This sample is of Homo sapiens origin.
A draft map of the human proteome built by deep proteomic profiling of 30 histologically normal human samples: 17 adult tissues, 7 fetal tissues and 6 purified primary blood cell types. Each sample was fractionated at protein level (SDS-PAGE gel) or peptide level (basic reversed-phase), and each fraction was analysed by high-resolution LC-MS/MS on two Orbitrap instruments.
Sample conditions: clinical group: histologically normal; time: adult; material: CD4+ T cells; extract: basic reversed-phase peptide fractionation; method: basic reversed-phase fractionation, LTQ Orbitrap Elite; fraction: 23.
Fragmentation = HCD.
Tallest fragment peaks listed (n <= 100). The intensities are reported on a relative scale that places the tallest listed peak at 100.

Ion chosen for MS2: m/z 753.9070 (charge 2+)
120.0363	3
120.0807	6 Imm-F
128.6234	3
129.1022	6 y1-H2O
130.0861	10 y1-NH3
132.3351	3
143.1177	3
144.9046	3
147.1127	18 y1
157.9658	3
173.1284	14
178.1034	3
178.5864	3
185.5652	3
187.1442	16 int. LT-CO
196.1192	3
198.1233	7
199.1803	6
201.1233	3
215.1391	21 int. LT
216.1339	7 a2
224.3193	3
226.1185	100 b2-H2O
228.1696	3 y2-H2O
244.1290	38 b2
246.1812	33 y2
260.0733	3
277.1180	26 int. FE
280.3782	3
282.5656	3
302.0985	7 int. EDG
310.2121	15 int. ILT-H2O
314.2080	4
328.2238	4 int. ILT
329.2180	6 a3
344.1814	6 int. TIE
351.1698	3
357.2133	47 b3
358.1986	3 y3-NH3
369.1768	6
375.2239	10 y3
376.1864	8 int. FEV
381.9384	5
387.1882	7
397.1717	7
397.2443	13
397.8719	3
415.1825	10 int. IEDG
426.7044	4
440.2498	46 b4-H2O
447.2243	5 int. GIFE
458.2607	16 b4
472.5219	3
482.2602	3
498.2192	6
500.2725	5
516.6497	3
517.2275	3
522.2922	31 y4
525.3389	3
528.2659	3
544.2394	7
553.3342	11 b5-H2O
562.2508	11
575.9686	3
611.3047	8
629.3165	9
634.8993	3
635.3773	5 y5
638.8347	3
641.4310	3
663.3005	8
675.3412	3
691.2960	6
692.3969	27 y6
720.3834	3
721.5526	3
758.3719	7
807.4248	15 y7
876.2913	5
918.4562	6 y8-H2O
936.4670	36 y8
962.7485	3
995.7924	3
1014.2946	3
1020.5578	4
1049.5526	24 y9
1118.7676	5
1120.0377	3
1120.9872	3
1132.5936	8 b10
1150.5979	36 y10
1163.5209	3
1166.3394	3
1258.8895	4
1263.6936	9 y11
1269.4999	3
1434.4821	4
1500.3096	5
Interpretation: (+43.01)-SILTIEDGIFEVK - 99%
Modified residues: carbamylation on the N-terminus; Intensity explained: 71%; Neutral mass: 1505.799 Da